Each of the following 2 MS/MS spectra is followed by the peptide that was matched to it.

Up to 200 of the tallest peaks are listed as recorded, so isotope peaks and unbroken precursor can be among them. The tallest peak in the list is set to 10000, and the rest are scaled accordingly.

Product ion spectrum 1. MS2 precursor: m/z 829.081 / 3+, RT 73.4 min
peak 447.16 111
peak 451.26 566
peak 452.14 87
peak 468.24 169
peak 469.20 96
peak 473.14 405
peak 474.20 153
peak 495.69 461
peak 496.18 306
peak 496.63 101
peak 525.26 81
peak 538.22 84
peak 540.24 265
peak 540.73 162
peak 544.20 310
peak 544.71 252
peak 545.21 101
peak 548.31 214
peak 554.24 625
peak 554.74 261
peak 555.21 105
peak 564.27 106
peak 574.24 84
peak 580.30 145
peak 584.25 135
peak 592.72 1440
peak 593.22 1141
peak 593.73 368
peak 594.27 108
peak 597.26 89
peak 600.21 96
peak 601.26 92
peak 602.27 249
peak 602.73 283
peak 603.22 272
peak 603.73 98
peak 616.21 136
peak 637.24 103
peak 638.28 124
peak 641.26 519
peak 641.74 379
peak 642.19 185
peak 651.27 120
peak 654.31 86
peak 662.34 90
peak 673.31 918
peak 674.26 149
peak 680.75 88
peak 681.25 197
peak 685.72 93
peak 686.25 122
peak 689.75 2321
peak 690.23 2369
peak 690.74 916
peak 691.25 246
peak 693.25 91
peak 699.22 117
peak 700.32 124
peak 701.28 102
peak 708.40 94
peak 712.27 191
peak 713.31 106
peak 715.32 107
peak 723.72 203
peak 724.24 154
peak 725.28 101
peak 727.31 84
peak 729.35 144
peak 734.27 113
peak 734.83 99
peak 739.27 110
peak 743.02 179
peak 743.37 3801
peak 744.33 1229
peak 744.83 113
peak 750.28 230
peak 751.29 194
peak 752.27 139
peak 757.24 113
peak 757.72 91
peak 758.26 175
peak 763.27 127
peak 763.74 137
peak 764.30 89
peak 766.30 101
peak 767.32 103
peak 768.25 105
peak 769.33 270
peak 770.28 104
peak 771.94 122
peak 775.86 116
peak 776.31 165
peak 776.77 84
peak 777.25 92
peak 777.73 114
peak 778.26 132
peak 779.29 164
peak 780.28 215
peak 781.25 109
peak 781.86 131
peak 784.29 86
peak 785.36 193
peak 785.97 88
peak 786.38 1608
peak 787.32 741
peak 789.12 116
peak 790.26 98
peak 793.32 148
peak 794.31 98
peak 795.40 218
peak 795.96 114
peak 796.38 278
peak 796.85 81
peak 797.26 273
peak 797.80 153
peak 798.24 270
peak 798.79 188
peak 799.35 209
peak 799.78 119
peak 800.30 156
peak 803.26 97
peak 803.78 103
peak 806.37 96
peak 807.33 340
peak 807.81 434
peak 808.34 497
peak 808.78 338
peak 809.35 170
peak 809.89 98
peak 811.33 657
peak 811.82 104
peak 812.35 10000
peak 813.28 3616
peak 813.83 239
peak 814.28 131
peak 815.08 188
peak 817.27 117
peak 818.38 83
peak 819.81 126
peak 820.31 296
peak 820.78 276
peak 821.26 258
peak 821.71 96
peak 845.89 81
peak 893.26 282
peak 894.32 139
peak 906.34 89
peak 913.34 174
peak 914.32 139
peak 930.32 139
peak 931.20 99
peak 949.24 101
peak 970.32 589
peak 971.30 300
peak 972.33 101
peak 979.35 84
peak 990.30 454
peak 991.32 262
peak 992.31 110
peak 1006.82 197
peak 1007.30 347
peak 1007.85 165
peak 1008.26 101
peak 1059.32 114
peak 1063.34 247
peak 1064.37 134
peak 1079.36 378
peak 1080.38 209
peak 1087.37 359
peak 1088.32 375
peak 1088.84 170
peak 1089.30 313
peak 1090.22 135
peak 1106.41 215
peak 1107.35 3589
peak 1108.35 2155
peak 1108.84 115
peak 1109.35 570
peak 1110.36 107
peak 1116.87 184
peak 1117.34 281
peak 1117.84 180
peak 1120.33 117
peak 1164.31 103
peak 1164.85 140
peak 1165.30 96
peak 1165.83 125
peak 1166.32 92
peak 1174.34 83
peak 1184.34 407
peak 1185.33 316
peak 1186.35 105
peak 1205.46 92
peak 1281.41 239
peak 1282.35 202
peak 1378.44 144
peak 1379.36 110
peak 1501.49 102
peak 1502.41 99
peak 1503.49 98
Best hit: [TMTpro]-YGPQYGHPPPPPPPPEYGPH - high
Ions assigned:
- 1107.35: b7+
- 690.23: y13++
- 1108.35: b7+ M+1
- 592.72: y11++
- 673.31: y19+++
- 970.32: b6+
- 641.26: y12++
- 990.30: y9+
- 1184.34: y11+
- 473.14: y4+
- 1087.37: y10+
- 1185.33: y11+ M+1
- 544.20: y10++
- 971.30: b6+ M+1
- 893.26: y8+
- 991.32: y9+ M+1
- 1281.41: y12+
- 750.28: b4+
- 1282.35: y12+ M+1
- 474.20: y4+ M+1
- 894.32: y8+ M+1

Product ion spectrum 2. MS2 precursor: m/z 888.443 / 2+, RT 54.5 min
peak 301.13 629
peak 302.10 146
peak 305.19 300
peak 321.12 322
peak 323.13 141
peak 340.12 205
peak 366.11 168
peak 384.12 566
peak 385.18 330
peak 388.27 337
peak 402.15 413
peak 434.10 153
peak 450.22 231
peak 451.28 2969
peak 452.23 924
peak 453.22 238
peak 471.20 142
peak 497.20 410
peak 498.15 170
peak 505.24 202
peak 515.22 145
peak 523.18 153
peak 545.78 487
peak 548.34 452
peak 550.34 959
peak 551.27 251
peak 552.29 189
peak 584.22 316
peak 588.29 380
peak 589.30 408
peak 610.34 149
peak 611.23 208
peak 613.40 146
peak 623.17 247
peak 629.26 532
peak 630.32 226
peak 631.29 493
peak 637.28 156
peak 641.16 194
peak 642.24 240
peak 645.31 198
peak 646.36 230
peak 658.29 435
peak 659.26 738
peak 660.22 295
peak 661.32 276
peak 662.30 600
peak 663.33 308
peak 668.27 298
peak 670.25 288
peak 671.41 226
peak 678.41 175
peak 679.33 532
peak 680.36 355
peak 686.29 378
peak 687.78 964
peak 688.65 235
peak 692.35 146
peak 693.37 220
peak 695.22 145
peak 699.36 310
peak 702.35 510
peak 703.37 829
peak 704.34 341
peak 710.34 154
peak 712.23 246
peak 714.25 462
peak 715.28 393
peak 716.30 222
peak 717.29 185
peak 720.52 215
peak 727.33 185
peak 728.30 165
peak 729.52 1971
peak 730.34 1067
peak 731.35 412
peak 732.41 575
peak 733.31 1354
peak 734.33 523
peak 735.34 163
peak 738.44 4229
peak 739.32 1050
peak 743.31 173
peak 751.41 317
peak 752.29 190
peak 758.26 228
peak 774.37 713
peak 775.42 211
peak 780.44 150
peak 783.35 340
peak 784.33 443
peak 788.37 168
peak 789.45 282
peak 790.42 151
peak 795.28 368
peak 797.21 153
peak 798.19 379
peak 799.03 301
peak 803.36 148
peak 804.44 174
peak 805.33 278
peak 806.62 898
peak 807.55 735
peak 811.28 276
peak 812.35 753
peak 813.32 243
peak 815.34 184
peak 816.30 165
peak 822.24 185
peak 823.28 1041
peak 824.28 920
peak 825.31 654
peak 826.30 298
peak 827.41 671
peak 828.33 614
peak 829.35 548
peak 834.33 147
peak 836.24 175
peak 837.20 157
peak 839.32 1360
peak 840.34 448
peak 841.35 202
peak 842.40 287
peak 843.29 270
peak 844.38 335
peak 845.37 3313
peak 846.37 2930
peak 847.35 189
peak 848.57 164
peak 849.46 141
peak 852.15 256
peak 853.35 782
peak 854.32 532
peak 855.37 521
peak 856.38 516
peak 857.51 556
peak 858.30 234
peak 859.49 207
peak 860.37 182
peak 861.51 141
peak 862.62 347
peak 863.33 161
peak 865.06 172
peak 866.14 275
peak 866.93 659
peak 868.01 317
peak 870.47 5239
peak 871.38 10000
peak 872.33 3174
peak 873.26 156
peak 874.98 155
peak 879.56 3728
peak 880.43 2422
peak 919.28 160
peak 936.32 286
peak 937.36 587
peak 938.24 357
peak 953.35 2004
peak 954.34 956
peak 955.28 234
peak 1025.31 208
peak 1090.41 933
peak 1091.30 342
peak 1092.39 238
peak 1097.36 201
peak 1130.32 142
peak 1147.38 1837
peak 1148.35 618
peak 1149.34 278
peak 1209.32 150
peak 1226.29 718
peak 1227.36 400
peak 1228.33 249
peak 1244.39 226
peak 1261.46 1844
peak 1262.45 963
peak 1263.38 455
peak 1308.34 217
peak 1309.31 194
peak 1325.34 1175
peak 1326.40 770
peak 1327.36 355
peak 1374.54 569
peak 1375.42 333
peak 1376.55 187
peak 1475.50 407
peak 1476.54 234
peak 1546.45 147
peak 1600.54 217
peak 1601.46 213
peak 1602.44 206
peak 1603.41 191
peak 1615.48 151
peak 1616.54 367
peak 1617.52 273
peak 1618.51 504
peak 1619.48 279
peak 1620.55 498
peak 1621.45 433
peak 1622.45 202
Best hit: YHTINGHNC[Carbamidomethyl]EVK[TMTpro] - high
Ions assigned:
- 738.44: y10++
- 879.56: precursor-H2O++
- 451.28: y1+
- 953.35: y5+
- 729.52: y10-H2O++
- 1261.46: y8+
- 1147.38: y7+
- 839.32: y4+
- 1325.34: b11+
- 823.28: b7+
- 687.78: y9++
- 1262.45: y8+ M+1
- 550.34: y2+
- 954.34: y5+ M+1
- 1090.41: y6+
- 452.23: y1+ M+1
- 1326.40: b11+ M+1
- 1226.29: b10+
- 1148.35: y7+ M+1
- 662.30: y3-NH3+
- 937.36: b8+
- 1374.54: y9+
- 384.12: b3-H2O+
- 629.26: b5+
- 679.33: y3+
- 840.34: y4+ M+1
- 497.20: b4-H2O+
- 1227.36: b10+ M+1
- 938.24: b8+ M+1
- 1091.30: y6+ M+1
- 1375.42: y9+ M+1
- 663.33: y3-NH3+ M+1
- 668.27: b6-H2O+
- 936.32: y5-NH3+
- 805.33: b7-H2O+
- 551.27: y2+ M+1
- 630.32: b5+ M+1
- 611.23: b5-H2O+
- 1097.36: b9+
- 498.15: b4-H2O+ M+1

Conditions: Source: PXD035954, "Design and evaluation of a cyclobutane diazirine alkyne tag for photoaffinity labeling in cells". Sampled organism(s): Homo sapiens. This study develops PALBOX, a cyclobutane diazirine alkyne photoaffinity tag with reduced pH-dependent labeling, and tests it on small molecule probes in human cells. Mass spectrometry was used to identify labeled proteins and to map probe binding sites, for example on cereblon. Peptides were generated by digestion with trypsin. Run on Orbitrap Fusion Lumos, fragmented with CID. Low-resolution MS/MS; allow 0.5 m/z on fragment masses.